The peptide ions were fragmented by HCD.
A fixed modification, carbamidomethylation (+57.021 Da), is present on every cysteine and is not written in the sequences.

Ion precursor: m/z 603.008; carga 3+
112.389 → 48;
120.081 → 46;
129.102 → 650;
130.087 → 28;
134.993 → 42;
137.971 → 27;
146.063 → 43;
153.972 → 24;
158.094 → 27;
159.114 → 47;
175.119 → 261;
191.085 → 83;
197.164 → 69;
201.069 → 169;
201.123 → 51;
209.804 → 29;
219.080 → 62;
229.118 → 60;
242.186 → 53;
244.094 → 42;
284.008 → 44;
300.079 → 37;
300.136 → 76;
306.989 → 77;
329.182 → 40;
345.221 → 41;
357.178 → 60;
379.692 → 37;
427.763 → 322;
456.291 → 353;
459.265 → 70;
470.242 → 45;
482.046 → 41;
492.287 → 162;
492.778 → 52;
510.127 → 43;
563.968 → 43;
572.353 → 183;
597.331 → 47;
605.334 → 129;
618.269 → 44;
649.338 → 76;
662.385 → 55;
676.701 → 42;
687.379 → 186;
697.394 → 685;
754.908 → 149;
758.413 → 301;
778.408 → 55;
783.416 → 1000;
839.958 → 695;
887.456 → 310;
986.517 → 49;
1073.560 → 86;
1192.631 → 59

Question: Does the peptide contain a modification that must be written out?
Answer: No modification to report.

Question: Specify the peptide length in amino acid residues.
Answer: Number of residues: 16.

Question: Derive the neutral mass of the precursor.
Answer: First m/z − 1.00728, then × 3: 1806.002 Da.

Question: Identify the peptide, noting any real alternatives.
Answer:
- KLGDALPEEIREPALR, 99%

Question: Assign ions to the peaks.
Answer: [(158.094, "y1-NH3"), (175.119, "y1"), (242.186, "b2"), (244.094, "int(GDA)"), (357.178, "int(LGDA)"), (427.763, "y7^2"), (456.291, "y4"), (492.287, "y8^2"), (597.331, "precursor-NH3^3"), (605.334, "y10^2"), (697.394, "y12^2"), (754.908, "y13^2"), (783.416, "y14^2"), (839.958, "y15^2"), (1192.631, "y10-NH3")]

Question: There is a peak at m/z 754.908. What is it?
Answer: The identity of the m/z 754.908 peak is y13^2: the last 13 residues (DALPEEIREPALR), charge 2+.

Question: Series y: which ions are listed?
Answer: y1, y4, y7, y8, y10, y12, y13, y14 and y15.

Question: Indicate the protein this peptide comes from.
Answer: Kinetochore-associated protein NSL1 homolog (NSL1, Q96IY1), residues 59 to 74.